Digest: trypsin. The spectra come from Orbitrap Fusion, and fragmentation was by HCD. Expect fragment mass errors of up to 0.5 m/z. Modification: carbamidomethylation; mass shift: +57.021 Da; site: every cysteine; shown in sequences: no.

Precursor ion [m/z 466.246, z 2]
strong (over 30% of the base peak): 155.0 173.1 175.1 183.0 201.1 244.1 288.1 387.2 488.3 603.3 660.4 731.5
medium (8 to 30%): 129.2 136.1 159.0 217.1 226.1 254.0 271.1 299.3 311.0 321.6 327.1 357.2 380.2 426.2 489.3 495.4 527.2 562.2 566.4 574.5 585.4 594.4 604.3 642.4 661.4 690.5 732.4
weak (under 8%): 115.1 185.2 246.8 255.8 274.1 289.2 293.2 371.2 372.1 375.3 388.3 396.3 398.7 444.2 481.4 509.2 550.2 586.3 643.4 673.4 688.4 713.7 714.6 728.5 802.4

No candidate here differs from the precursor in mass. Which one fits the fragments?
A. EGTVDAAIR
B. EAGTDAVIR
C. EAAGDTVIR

Best fit: C

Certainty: firm
Fragment matches: a2 at 173.1, y1 at 175.1, b2-H2O at 183.0, b2 at 201.1, a3 at 244.1, b3-H2O at 254.0, y2-NH3 at 271.1, y2 at 288.1, y3 at 387.2, y3 M+1 at 388.3, b5-H2O at 426.2, b5 at 444.2, y4 at 488.3, y4 M+1 at 489.3, b6-H2O at 527.2, y5 at 603.3, y6 at 660.4, y6 M+1 at 661.4, y7 at 731.5, y7 M+1 at 732.4, y8 at 802.4